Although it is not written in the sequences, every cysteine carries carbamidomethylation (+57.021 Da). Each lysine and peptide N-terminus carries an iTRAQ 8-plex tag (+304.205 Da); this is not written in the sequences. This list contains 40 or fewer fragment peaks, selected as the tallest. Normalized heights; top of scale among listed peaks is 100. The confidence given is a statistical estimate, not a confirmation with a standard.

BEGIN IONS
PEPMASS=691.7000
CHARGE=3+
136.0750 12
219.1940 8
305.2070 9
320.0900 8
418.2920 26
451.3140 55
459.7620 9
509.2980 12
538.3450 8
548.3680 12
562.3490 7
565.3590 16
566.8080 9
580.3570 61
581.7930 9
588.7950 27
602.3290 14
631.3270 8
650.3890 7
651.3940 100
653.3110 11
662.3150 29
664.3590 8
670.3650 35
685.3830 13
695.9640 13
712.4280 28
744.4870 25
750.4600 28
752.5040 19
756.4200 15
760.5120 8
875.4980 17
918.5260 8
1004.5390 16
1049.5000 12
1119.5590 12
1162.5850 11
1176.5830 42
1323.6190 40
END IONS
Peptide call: IFFYEDGM[+15.9949]VAEK
Match probability: 99%
Calculated monoisotopic mass: 2072.0750 Da | Precursor mass error: +1.5 ppm | Backbone bonds with an ion: 11 of 11 | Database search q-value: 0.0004 | Protein match: NADH dehydrogenase [ubiquinone] iron-sulfur protein 4, mitochondrial (PHATRDRAFT_48767, B7G8A8) | Taxon: Phaeodactylum tricornutum
Matched peaks: 451.31 [y(1)], 580.36 [y(2)], 651.39 [y(3)], 750.46 [y(4)], 418.29 [b(1)], 565.36 [b(2)], 712.43 [b(3)], 875.50 [b(4)], 1004.54 [b(5)], 1119.56 [b(6)], 1176.58 [b(7)], 1323.62 [b(8)], 562.35 [y(2)-H2O], 670.37 [prec-CH4SO 3+], 320.09 [int(DGM[+15.9949])], 136.08 [immonium Y]

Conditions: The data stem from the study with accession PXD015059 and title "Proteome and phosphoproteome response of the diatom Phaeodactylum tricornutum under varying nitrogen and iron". The analysed material came from Phaeodactylum tricornutum. Sample details: material: cells. Proteins were subjected to digestion with trypsin. The peptides were measured on LTQ Orbitrap Velos.